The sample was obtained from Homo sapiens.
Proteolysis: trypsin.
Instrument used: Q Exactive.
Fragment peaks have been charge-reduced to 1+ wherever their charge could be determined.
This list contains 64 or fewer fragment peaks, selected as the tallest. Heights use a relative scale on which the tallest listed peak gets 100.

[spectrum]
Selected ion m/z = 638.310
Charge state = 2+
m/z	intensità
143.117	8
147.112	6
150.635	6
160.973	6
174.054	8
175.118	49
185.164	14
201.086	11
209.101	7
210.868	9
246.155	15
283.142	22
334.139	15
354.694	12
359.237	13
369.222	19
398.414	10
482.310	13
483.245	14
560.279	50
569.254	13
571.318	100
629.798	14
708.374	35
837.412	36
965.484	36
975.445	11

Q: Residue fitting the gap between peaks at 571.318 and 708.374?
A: The spacing of 137.056 matches histidine (H), whose residue mass is 137.059.

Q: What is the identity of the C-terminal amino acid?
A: R = arginine.

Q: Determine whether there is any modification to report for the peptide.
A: No modification to report.

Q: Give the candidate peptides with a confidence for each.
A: FYQEHPDLAR (99%)

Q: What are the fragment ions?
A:
175.118  y1
246.155  y2
359.237  y3
571.318  y5
708.374  y6
354.694  y6 2+
837.412  y7
965.484  y8
483.245  y8 2+
283.142  a2
629.798  p-NH3 2+

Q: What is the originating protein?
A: Probable ATP-dependent RNA helicase DDX5 (DDX5, P17844), residues 58 to 67.

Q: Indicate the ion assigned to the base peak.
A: m/z 571.318 represents y5, namely the last 5 residues (PDLAR), charge 1+.

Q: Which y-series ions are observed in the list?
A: y1, y2, y3, y5, y6, y7 and y8.

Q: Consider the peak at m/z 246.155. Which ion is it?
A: The signal at m/z 246.155 corresponds to y2, namely the last 2 residues (AR), charge 1+.